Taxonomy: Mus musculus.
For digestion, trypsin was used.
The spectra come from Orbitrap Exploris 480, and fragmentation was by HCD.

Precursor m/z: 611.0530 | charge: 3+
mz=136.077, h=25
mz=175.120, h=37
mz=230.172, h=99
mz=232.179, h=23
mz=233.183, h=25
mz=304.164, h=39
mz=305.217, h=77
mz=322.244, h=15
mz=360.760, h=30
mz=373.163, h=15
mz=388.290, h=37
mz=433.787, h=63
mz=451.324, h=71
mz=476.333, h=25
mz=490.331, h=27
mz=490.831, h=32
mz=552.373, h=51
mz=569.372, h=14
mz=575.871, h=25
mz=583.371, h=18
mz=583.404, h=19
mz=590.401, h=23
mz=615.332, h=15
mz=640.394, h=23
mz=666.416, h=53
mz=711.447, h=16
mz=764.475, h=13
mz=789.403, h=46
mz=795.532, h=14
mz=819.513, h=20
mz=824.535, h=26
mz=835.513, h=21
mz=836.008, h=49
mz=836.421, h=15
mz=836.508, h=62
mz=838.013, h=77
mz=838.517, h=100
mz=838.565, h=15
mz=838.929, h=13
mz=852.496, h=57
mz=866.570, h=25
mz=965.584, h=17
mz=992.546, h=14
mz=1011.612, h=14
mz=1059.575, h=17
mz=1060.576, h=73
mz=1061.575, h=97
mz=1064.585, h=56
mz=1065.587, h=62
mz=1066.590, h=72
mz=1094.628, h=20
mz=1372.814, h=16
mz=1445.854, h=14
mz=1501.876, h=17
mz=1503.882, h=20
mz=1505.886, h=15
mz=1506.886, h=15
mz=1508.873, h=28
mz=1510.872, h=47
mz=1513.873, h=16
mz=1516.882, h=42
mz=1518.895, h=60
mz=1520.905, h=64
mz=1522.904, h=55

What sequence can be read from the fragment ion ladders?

Precursor record: m/z 611.0530 | charge 3+ | neutral mass 1830.137 Da.

The y ladder begins at 19.018 (water plus a proton) and is read from the C-terminus:
y1 451.324: +432.306 = K(+304.21)
y2 552.373: +101.049 = T
y3 666.416: +114.043 = N
y4 852.496: +186.080 = W
y5 965.584: +113.088 = L/I
y6 1094.628: +129.044 = E
Last y -> MH+ (whole peptide): 736.52 = K(+304.21) with the terminal +304.21

The matched sequence, (+304.21)-K(+304.21)EIWNTK(+304.21), has a theoretical mass of 1830.119 Da. The steps do not tell L from I, so the letters chosen there are not shown by the ladders.

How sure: secure
Fragment ions:
305.22: tag ion
433.79: b2++
451.32: y1
490.33: b3++
490.83: b3++ iso1
552.37: y2
583.37: b4++
640.39: b5++
666.42: y3
838.57: a2
852.50: y4
866.57: b2
965.58: y5
1094.63: y6